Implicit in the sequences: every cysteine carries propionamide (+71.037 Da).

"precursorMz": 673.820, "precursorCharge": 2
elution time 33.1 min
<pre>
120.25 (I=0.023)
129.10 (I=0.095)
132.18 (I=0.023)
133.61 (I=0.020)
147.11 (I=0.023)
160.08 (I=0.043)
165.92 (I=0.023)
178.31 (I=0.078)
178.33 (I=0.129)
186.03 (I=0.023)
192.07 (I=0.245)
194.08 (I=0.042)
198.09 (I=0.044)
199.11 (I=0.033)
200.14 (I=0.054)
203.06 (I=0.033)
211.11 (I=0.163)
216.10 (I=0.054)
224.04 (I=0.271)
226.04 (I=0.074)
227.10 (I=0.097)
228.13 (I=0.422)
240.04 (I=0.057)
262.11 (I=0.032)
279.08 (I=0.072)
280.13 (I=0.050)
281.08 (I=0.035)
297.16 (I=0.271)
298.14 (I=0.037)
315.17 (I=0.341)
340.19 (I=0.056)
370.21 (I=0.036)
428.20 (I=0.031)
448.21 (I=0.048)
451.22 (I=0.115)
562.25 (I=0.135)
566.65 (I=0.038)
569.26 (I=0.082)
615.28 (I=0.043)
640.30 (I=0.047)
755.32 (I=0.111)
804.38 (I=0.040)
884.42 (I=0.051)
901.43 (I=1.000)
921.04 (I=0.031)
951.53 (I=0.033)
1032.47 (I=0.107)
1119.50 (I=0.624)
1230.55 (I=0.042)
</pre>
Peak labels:
y1 +K: 147.11
y4 +DAD: 448.21
y5 +N: 562.25
y8 +PEI: 901.43
y8 2+: 451.22
y9 +M: 1032.47
y10 +S: 1119.50
b2 +VQ: 228.13
b3 +S: 315.17
y1-H2O: 129.10
y11-H2O 2+: 615.28
b2-NH3: 211.11
b3-H2O: 297.16
b3-NH3: 298.14
b4-H2O: 428.20
a2: 200.14
int(QS-H2O): 198.09
int(QS): 216.10
int(PE): 227.10
int(PEI): 340.19
int(PEIND): 569.26
int(PEINDA): 640.30
Candidate: VQSMPEINDADK - 99%
Modifications: none
Monoisotopic mass: 1345.6184 Da
Bonds covered: 6 of 11
Measured neutral mass: 1345.625 Da

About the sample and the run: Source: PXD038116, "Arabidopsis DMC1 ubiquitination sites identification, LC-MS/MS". Recorded for this sample: organism: Arabidopsis thaliana; material: recombinant DMC1 protein purified from Escherichia coli; treatment: in vitro ubiquitination assay. The proteins were cleaved with trypsin. Instrument of acquisition: Orbitrap Fusion Lumos.